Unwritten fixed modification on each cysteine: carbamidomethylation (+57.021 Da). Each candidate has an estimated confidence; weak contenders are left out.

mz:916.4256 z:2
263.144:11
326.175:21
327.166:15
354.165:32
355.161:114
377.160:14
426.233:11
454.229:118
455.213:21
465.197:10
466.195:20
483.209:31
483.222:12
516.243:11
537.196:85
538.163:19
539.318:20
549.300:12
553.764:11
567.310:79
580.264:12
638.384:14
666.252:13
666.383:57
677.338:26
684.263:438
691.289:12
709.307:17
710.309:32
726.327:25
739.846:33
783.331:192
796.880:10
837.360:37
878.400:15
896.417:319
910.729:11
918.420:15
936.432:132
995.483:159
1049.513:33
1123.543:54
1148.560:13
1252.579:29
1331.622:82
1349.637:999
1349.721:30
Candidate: [Gln->pyro-Glu]-QELEPEQVLVFCDDK [0.99]
Error: +1.1 ppm; Bond coverage: 9 of 14; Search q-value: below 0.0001; Neutral mass: 1830.837 Da; Residues the ladder does not order: Q1-L3, C12-K15
Peaks accounted for:
263.144:11 ?
326.175:21 a3
327.166:15 ?
354.165:32 b3
355.161:114 int. PEQ
377.160:14 ?
426.233:11 ?
454.229:118 int. PEQV
455.213:21 a4
465.197:10 b4-18
466.195:20 ?
483.209:31 b4
483.222:12 ?
516.243:11 ?
537.196:85 y4
538.163:19 int. FCDD
539.318:20 ?
549.300:12 ?
553.764:11 y9-17^2
567.310:79 int. PEQVL
580.264:12 b5
638.384:14 ?
666.252:13 y5-18
666.383:57 int. PEQVLV
677.338:26 ?
684.263:438 y5
691.289:12 b6-18
709.307:17 b6
710.309:32 ?
726.327:25 ?
739.846:33 y12^2
783.331:192 y6
796.880:10 ?
837.360:37 b7
878.400:15 y7-18
896.417:319 y7
910.729:11 ?
918.420:15 b8-18
936.432:132 b8
995.483:159 y8
1049.513:33 b9
1123.543:54 y9
1148.560:13 ?
1252.579:29 y10
1331.622:82 y11-18
1349.637:999 y11
1349.721:30 ?

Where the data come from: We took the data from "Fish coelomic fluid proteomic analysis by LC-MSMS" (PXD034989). Protein cleavage by trypsin. Which instrument? timsTOF Pro.